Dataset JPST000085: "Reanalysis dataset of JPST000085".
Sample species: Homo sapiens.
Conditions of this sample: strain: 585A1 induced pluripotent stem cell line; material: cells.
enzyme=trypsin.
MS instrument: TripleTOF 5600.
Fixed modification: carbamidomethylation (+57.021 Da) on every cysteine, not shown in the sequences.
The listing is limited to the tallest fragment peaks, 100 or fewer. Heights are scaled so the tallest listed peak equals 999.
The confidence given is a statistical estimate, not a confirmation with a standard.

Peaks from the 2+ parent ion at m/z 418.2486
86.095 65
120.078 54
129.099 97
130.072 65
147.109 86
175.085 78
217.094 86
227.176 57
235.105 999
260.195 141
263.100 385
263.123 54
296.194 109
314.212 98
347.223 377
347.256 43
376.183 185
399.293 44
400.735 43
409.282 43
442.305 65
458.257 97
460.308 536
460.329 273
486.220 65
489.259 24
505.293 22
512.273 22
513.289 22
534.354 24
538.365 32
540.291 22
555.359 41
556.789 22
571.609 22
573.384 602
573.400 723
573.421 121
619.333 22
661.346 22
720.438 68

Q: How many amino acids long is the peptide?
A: Its length is 7 residues.

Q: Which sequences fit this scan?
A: DFLLSLK
Estimated confidence: 98%
Next best: none close

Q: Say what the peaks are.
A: 147.109 = y1, 260.195 = y2, 347.223 = y3, 460.308 = y4, 573.400 = y5, 263.100 = b2, 376.183 = b3, 489.259 = b4, 442.305 = y4-H2O, 235.105 = a2, 86.095 = immonium L/I, 120.078 = immonium F

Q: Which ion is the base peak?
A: At m/z 235.105 the ion is a2, which denotes the first 2 residues (DF), charge 1+, minus CO.